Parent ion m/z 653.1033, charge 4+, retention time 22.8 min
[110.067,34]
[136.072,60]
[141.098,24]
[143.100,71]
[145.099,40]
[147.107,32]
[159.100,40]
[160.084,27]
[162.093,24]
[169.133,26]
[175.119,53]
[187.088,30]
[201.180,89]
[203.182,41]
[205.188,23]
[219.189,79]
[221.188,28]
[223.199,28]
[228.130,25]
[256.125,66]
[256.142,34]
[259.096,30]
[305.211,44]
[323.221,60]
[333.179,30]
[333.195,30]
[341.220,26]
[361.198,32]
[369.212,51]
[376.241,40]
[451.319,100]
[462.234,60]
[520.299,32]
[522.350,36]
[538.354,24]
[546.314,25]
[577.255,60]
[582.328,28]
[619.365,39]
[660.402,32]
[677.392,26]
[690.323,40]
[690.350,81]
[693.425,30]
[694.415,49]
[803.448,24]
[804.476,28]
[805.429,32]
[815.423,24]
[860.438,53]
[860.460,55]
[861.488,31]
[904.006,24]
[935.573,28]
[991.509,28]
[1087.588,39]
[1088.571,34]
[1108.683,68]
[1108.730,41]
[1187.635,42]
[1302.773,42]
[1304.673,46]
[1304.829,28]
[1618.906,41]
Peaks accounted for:
175.119  y1 +R
462.234  y4 +ETG
577.255  y5 +D
690.350  y6 +L
860.438  y8 +GI
520.299  b3 +[iTRAQ8plex]-AGS
619.365  b4 +V
1108.683  b6 +GK[iTRAQ8plex]
1304.829  b8 +PV
1618.906  b11 +GQE
904.006  b13^2+ +MG
305.211  whole tag
Leading candidate: [iTRAQ8plex]-AGSVGK[iTRAQ8plex]PVGQEMGILDETGR
Posterior probability: 0.99
Could also be: none
Modifications: an iTRAQ 8-plex tag on the N-terminus and an iTRAQ 8-plex tag on K6 | Calculated mass: 2608.4104 Da | Mass error: -10.1 ppm | Bonds covered: 11 of 19 | Protein match: Oxalate--CoA ligase (Ahy_A05g021966, A0A445CZ64) | Location: 349-368 | Measured neutral mass: 2608.384 Da | Stretches of unproven order: A1-S3, G5-K6, P7-V8, G9-E11, E17-G19

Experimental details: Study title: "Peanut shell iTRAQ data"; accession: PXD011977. The biological source of the sample is Arachis hypogaea. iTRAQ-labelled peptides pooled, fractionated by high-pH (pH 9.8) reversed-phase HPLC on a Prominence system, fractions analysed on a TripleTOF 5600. The sample: run type: fraction series; material: shell; extract: high-pH reversed-phase peptide fraction; itraq channels: mixed treatment conditions. For digestion, trypsin was used. Run on TripleTOF 5600.